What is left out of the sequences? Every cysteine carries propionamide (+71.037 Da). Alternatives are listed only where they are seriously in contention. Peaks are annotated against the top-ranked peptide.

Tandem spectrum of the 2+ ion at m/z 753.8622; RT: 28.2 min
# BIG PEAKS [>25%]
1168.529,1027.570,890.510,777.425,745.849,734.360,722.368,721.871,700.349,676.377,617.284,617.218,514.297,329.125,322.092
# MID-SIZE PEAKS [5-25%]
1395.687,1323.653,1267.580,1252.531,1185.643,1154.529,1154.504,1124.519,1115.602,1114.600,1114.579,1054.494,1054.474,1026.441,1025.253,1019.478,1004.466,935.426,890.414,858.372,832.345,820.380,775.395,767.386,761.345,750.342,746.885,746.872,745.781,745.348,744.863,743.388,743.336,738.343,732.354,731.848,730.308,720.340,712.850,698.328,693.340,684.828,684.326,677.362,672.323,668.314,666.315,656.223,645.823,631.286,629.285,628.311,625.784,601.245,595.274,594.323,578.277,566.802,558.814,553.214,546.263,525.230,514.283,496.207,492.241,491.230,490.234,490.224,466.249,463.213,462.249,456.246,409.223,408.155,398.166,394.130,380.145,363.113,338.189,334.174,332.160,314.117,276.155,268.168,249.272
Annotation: 409.223 is y3 +YAR; 676.377 is y6 +PAV; 777.425 is y7 +T; 890.510 is y8 +L; 1027.570 is y9 +H; 514.283 is y9++; 1114.600 is y10 +S; 1185.643 is y11 +A; 322.092 is b2 +CM(+15.99); 617.218 is b5 +ASH; 730.308 is b6 +L; 631.286 is b11++; 744.863 is p-H2O++; 745.348 is p-NH3++; 268.168 is internal PAV; 334.174 is internal AVY
First choice: CM(+15.99)ASHLTPAVYAR (confident, 99%)
Formula: C64H103N19O19S2 | Share of listed intensity explained: 24% | Cleavages seen: 8 of 12 | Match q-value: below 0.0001 | Organism: Homo sapiens | Precursor neutral mass: 1505.710 Da | Peptide ends: one end was not made by the enzyme

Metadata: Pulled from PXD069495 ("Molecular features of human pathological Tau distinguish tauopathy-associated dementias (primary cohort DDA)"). Taxon: Homo sapiens. Pathological Tau was isolated from post-mortem brains of people with different tauopathies (Alzheimer disease, familial AD, chronic traumatic encephalopathy, corticobasal degeneration, Pick's disease, progressive supranuclear palsy, dementia with Lewy bodies) and healthy controls to map disease-specific post-translational modifications. This subset holds data-dependent acquisition runs of sarkosyl-insoluble Tau fractions from Alzheimer disease and chronic traumatic encephalopathy cases. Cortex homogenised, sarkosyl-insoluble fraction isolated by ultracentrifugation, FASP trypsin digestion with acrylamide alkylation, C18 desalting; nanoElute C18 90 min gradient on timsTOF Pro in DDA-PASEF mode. The sample was digested using trypsin. For these measurements the instrument was timsTOF Pro.